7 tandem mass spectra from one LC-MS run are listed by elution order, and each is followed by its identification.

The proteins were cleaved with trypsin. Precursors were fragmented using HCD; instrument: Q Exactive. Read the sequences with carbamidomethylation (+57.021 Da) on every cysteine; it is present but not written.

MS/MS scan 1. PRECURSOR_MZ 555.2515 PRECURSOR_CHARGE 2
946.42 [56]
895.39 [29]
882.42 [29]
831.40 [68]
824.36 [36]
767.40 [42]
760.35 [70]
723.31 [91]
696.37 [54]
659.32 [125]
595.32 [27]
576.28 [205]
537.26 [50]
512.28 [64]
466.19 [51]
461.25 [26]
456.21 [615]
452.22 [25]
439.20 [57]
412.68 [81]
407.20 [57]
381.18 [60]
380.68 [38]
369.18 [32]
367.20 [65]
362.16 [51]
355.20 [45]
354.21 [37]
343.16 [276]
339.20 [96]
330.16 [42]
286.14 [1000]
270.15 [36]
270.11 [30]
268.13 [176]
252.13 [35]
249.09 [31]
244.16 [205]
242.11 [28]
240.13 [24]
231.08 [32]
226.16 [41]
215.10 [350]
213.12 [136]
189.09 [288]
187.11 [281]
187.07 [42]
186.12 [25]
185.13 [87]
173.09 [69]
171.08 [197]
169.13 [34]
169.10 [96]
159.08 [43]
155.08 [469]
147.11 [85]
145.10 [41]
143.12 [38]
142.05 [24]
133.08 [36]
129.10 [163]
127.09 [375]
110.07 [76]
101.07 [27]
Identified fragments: y1 = 147.11, y2 = 244.16, y5 = 576.28, y6 = 723.31, y6++ = 362.16, y7 = 824.36, y7++ = 412.68, b2 = 215.10, b3 = 286.14, y1-H2O = 129.10, y2-H2O = 226.16, y3-H2O = 354.21, y3-NH3 = 355.20, y5-CH4SO = 512.28, y6-CH4SO = 659.32, y6-CH4SO++ = 330.16, y7-CH4SO++ = 380.68, y8-CH4SO = 831.40, y8-H2O++ = 439.20, y9-CH4SO = 946.42, b3-H2O = 268.13, b4-H2O = 369.18, a2 = 187.11, immonium Q = 101.07
First choice: VDATM(+15.99)GM(+15.99)QPK
How sure: secure
Elemental formula: C44H76N12O17S2
Precursor mass error: -0.8 ppm
Backbone bonds with an ion: 6 of 9
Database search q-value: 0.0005

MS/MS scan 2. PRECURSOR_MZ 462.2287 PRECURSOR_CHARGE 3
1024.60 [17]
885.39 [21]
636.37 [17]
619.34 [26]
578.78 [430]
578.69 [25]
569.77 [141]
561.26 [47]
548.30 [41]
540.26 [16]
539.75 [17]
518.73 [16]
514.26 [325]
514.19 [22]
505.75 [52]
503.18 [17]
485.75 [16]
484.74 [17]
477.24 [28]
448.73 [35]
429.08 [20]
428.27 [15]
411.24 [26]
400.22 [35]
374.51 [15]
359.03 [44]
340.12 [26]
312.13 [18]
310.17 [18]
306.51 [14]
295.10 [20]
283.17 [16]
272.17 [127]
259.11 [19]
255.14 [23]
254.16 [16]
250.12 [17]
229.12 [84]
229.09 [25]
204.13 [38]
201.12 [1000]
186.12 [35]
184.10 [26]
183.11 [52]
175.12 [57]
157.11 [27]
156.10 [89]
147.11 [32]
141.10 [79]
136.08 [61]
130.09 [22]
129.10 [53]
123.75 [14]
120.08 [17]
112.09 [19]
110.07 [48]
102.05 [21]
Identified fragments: y1 = 175.12, y2 = 272.17, y3 = 428.27, y4++ = 283.17, y5 = 636.37, y6++ = 400.22, y8++ = 485.75, y9++ = 514.26, y10++ = 578.78, b2 = 229.12, y1-H2O = 157.11, y2-H2O = 254.16, y2-NH3 = 255.14, y3-NH3 = 411.24, y4-NH3 = 548.30, y5-NH3 = 619.34, y5-NH3++ = 310.17, y7-NH3++ = 448.73, y8-NH3++ = 477.24, y9-NH3++ = 505.75, y10-H2O++ = 569.77, a2 = 201.12, int(GGN) = 229.09, immonium E = 102.05, immonium H = 110.07, immonium R-NH3 = 112.09, immonium Y = 136.08
First choice: DIEGGNYAHRPR
How sure: secure
Elemental formula: C58H89N21O19
Precursor mass error: -0.1 ppm
Backbone bonds with an ion: 9 of 11
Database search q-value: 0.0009

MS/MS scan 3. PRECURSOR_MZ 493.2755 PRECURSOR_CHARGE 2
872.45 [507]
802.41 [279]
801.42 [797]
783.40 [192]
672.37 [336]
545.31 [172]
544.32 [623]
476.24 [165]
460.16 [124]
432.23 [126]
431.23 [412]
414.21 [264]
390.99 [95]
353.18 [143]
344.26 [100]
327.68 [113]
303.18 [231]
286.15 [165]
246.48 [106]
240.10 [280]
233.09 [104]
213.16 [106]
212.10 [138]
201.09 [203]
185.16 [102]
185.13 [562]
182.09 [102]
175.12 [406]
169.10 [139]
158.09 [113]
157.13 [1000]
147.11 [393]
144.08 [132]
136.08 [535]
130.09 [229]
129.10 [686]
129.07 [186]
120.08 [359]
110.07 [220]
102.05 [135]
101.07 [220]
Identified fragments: y1 = 175.12, y2 = 303.18, y3 = 431.23, y4 = 544.32, y5 = 672.37, y6 = 801.42, y7 = 872.45, b2 = 185.13, y1-NH3 = 158.09, y2-NH3 = 286.15, y3-NH3 = 414.21, y6-H2O = 783.40, a2 = 157.13, int(AE) = 201.09, immonium Q = 101.07, immonium E = 102.05
First choice: LAEQLQQR
How sure: secure
Elemental formula: C41H72N14O14
Precursor mass error: +1.2 ppm
Backbone bonds with an ion: 7 of 7
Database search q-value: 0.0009

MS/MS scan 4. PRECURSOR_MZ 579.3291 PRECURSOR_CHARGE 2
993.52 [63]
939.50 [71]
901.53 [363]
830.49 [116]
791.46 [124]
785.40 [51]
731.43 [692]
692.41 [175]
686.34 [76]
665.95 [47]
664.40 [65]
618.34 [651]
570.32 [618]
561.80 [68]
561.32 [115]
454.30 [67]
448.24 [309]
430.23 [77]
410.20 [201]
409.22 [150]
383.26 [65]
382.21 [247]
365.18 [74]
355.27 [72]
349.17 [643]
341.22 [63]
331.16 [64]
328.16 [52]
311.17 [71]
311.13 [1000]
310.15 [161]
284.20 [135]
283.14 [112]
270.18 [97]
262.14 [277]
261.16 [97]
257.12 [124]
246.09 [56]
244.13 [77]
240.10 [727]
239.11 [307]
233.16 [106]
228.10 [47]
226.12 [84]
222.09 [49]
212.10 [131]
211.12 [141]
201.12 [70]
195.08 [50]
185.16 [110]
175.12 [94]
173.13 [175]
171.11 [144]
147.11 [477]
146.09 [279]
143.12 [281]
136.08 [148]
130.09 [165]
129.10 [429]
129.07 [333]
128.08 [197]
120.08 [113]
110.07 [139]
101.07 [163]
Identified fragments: y1 = 147.11, y2 = 262.14, y3 = 349.17, y4 = 448.24, y5 = 561.32, y6 = 618.34, y7 = 731.43, y8 = 830.49, y9 = 901.53, b2 = 257.12, b3 = 328.16, y1-H2O = 129.10, y1-NH3 = 130.09, y2-H2O = 244.13, y3-H2O = 331.16, y4-H2O = 430.23, b2-H2O = 239.11, b2-NH3 = 240.10, b3-H2O = 310.15, b3-NH3 = 311.13, b4-H2O = 409.22, b4-NH3 = 410.20, b7-H2O = 692.41, b10-H2O = 993.52, a1 = 101.07, prec-H2O++ = 570.32, int(AV-CO) = 143.12, int(AV) = 171.11, int(VLG) = 270.18, int(AVL) = 284.20, int(AVLG) = 341.22, int(VLGL) = 383.26
First choice: QQAVLGLVSDK
How sure: secure
Elemental formula: C50H88N14O17
Precursor mass error: -1.3 ppm
Backbone bonds with an ion: 9 of 10
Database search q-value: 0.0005

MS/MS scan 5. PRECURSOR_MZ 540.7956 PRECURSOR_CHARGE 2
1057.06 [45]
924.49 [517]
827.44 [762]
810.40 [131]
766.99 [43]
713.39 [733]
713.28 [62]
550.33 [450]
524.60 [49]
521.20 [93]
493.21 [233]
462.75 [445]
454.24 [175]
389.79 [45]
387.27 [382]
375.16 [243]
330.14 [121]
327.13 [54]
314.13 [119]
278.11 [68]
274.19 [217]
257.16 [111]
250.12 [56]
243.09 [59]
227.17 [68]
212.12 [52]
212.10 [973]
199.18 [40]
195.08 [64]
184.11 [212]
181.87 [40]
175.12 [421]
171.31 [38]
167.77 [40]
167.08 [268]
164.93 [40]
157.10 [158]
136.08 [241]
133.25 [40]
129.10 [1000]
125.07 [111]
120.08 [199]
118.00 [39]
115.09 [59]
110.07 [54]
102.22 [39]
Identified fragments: y1 = 175.12, y2 = 274.19, y3 = 387.27, y4 = 550.33, y5 = 713.39, y6 = 827.44, y7 = 924.49, y7++ = 462.75, b2 = 157.10, y2-NH3 = 257.16, y6-NH3 = 810.40, y7-NH3++ = 454.24, a2 = 129.10, int(PN-CO) = 184.11, int(PN) = 212.10, int(NY) = 278.11, int(YY) = 327.13, int(PNY) = 375.16, immonium Y = 136.08
First choice: GVPNYYIVR
How sure: secure
Elemental formula: C51H77N13O13
Precursor mass error: +0.2 ppm
Backbone bonds with an ion: 7 of 8
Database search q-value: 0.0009

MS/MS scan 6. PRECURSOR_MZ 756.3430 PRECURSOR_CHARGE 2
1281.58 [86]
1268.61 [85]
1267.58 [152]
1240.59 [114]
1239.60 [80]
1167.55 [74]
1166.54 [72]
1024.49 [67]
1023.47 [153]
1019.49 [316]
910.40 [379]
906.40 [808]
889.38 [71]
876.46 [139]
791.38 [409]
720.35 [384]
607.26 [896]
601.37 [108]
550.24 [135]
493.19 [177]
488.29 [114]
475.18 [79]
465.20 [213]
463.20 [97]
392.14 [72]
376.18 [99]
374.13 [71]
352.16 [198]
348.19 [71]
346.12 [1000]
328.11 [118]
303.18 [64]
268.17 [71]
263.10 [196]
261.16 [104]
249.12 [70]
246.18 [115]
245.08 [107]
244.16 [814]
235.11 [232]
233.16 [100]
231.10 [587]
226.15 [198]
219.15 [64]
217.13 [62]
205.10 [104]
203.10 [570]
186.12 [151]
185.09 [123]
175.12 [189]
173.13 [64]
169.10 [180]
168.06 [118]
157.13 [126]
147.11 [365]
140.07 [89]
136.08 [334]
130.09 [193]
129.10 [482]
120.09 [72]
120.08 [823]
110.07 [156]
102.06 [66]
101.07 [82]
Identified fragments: y1 = 175.12, y2 = 303.18, y3 = 463.20, y4 = 550.24, y5 = 607.26, y6 = 720.35, y7 = 791.38, y8 = 906.40, y9 = 1019.49, y11 = 1281.58, b2 = 231.10, b3 = 346.12, b4 = 493.19, y6-NH3++ = 352.16, y8-NH3 = 889.38, b3-H2O = 328.11, b4-H2O = 475.18, a2 = 203.10, a4 = 465.20, int(FI-CO) = 233.16, int(DF-CO) = 235.11, int(ED) = 245.08, int(FI) = 261.16, int(DF) = 263.10, int(EDF-H2O) = 374.13, int(DFI) = 376.18, int(EDF) = 392.14, immonium Q = 101.07, immonium E = 102.06, immonium F = 120.08
First choice: TEDFIDALGSCQR
How sure: secure
Elemental formula: C62H98N18O24S
Precursor mass error: -0.5 ppm
Backbone bonds with an ion: 11 of 12
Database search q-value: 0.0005

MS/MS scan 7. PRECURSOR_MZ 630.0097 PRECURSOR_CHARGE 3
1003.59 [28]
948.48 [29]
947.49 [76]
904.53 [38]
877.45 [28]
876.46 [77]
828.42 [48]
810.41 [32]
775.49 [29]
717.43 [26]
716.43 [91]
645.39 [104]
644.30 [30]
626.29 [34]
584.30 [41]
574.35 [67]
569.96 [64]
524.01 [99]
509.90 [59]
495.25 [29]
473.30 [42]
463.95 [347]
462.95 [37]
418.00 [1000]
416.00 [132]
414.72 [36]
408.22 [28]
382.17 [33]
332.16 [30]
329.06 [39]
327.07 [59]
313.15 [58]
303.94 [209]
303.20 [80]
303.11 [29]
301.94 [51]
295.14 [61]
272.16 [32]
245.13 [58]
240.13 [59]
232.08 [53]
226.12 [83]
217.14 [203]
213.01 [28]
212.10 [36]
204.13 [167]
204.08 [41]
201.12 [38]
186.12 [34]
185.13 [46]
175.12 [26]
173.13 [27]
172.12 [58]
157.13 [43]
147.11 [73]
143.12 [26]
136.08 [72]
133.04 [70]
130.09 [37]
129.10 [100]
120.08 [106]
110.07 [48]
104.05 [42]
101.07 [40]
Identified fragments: y1 = 147.11, y2 = 204.13, y3 = 303.20, y5 = 473.30, y6 = 574.35, y7 = 645.39, y8 = 716.43, y9 = 876.46, y10 = 947.49, b2 = 245.13, b3 = 332.16, b6 = 644.30, b8 = 828.42, y1-H2O = 129.10, y1-NH3 = 130.09, y2-H2O = 186.12, b6-H2O = 626.29, b8-H2O = 810.41, a2 = 217.14, int(SIA) = 272.16, int(SPQ-H2O) = 295.14, int(ACA) = 303.11, int(SPQ) = 313.15, immonium Q = 101.07, immonium M = 104.05, immonium C(cam) = 133.04
First choice: MISPQSIAIACAATGLVGK
How sure: secure
Elemental formula: C81H142N22O25S2
Precursor mass error: +6.1 ppm
Backbone bonds with an ion: 13 of 18
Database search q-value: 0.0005